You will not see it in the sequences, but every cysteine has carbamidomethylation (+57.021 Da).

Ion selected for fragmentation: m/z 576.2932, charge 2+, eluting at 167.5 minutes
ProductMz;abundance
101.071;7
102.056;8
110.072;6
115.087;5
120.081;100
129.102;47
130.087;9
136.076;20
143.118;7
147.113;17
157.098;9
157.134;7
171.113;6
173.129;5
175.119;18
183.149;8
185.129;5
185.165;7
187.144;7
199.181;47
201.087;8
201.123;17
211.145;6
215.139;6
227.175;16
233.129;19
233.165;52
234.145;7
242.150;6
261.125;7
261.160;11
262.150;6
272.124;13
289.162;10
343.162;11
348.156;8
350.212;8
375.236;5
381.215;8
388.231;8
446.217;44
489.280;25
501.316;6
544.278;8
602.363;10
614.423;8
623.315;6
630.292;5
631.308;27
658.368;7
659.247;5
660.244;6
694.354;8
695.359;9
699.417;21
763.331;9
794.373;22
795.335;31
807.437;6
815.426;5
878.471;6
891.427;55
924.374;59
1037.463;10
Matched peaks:
mz,ion
120.081,imm(F)
129.102,y1-H2O
130.087,y1-NH3
136.076,imm(Y)
147.113,y1
233.165,a2
234.145,y2
261.160,b2
348.156,PYS internal
381.215,y3
446.217,y7²⁺
544.278,y4
631.308,y5
794.373,y6
891.427,y7
Possible sequences:
* FLPYSYFSK (almost certain)
Modifications: none; Precursor mass error: +1.7 ppm; Intensity explained: 45%; Backbone bonds with an ion: 7 of 8; Species: Homo sapiens; Observed mass: 1150.572 Da

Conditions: Origin (species): Homo sapiens. Which fragmentation method? HCD.